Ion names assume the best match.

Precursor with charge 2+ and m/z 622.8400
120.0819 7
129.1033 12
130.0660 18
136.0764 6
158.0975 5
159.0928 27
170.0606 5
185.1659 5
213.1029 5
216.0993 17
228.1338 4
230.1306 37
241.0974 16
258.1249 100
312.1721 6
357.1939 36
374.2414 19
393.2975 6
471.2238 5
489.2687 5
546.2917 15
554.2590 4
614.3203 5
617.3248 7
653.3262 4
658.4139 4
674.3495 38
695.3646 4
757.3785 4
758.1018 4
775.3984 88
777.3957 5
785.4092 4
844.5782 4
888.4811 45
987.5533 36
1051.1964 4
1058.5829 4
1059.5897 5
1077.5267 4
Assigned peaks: 129.1033 = y1-H2O | 159.0928 = Imm-W | 228.1338 = internal GIG | 230.1306 = a2 | 258.1249 = b2 | 357.1939 = b3 | 374.2414 = y4 | 489.2687 = y5 | 546.2917 = y6 | 614.3203 = parent-NH3++ | 617.3248 = y7 | 674.3495 = y8 | 775.3984 = y9 | 888.4811 = y10 | 987.5533 = y11 | 1058.5829 = y12 | 1059.5897 = y12 iso1
Proposed peptides:
1. WAVITGAGDGIGK | confident, 99%
Mods: none
Formula: C56H89N15O17
Error: +7.5 ppm
Bond coverage: 9 of 12
From protein: 17-beta-hydroxysteroid dehydrogenase type 3 (HSD17B3, P37058)
Location: 50-62
Neutral mass: 1243.665 Da

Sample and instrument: Organism: Homo sapiens. Fragmentation | HCD.